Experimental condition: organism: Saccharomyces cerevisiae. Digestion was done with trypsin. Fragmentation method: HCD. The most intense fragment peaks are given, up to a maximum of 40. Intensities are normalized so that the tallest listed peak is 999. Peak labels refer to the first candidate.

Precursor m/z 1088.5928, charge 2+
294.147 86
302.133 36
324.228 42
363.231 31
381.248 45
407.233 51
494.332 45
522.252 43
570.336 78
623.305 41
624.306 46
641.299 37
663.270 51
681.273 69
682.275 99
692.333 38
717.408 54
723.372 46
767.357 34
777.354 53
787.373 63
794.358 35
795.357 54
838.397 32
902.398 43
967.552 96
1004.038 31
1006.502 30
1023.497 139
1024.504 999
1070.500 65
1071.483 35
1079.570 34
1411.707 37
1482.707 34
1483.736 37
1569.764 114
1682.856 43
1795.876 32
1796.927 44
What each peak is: [(381.248, "b3"), (494.332, "b4"), (570.336, "y5"), (717.408, "y6"), (967.552, "y8"), (1079.570, "precursor-H2O²⁺"), (1411.707, "y12"), (1482.707, "y13"), (1569.764, "y14"), (1682.856, "y15")]
Shortlist:
- K(ac)PILISAAEEDHIFPANLR 35%
Precursor neutral mass: 2175.171 Da